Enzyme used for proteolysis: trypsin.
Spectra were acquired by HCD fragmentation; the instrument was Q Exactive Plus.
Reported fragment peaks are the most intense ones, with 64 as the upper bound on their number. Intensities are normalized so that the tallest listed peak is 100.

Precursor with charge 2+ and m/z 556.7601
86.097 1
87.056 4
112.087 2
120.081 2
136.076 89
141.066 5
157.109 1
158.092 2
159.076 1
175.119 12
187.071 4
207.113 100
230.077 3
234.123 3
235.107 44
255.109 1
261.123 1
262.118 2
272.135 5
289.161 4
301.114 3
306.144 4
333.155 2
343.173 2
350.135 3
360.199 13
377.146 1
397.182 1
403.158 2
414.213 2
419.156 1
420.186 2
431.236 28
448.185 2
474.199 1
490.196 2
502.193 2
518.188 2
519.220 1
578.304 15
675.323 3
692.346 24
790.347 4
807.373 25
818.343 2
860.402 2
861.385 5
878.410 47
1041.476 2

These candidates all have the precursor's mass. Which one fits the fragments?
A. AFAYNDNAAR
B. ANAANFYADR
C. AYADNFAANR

Option C: AYADNFAANR. The matched b and y ions number 3 for A, 2 for B and 11 for C.

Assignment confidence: 99%
Fragment ions:
y1 +R	175.119
y2 +N	289.161
y3 +A	360.199
y4 +A	431.236
y5 +F	578.304
y6 +N	692.346
y7 +D	807.373
y8 +A	878.410
y9 +Y	1041.476
b2 +AY	235.107
b3 +A	306.144
y1-H2O	157.109
y1-NH3	158.092
y2-NH3	272.135
y3-NH3	343.173
y4-NH3	414.213
y6-NH3	675.323
y7-NH3	790.347
y8-H2O	860.402
y8-NH3	861.385
b4-H2O	403.158
b5-NH3	518.188
a2	207.113
internal AD-CO	159.076
internal AD	187.071
internal DN	230.077
internal NF-CO	234.123
internal NF	262.118
internal ADN	301.114
internal NFA	333.155
internal YAD	350.135
internal DNF	377.146
internal ADNF	448.185
imm. N	87.056
imm. R-NH3	112.087
imm. F	120.081
imm. Y	136.076